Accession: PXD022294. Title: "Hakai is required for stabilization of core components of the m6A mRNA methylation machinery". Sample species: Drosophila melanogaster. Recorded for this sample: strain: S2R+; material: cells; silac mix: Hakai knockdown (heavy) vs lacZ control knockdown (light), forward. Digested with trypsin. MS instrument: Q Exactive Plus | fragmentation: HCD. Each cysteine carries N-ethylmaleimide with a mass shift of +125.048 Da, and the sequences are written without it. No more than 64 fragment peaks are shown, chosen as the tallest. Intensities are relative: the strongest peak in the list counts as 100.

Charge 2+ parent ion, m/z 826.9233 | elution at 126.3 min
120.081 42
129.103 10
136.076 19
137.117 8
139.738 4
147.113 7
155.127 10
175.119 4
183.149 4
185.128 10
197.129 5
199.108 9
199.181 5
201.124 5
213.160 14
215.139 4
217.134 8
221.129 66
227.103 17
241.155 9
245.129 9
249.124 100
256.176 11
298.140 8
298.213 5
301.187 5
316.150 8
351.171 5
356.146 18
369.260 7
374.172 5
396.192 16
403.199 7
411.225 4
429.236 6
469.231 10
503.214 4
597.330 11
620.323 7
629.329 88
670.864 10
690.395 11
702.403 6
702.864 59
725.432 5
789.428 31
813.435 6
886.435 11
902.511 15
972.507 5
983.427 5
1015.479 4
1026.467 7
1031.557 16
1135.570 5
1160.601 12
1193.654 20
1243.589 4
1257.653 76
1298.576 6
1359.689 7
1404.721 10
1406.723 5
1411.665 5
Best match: TFFPEEISSM(+15.99)VLTK(+8.01)
Estimated confidence: 99%
Could also be: n/a
Mods: oxidation on M10 and a heavy SILAC label on K14; Molecular formula: C69[13C]6H117N13[15N]2O24S; Mass error: +3.7 ppm; Explained intensity: 78%; Bonds covered: 10 of 13; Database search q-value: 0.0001; Neutral mass: 1651.832 Da; Order not shown by the fragments: T1-F2, S9-V11
Labelled peaks: 120.081 is immonium F; 137.117 is y1-H2O+; 155.127 is y1+; 197.129 is internal-LT-H2O; 199.108 is internal-PE-CO; 201.124 is internal-IS; 213.160 is internal-VL; 215.139 is internal-LT; 217.134 is internal-FP-CO; 221.129 is a2+; 227.103 is internal-PE; 245.129 is internal-FP; 249.124 is b2+; 256.176 is y2+; 356.146 is internal-PEE; 369.260 is y3+; 374.172 is internal-FPE; 396.192 is b3+; 469.231 is internal-PEEI; 503.214 is internal-FPEE; 597.330 is y11-CH4SO++; 620.323 is y11-H2O++; 629.329 is y11++; 670.864 is y12-CH4SO++; 702.403 is y6+; 702.864 is y12++; 725.432 is y7-CH4SO+; 789.428 is y7+; 902.511 is y8+; 1031.557 is y9+; 1160.601 is y10+; 1193.654 is y11-CH4SO+; 1257.653 is y11+; 1404.721 is y12+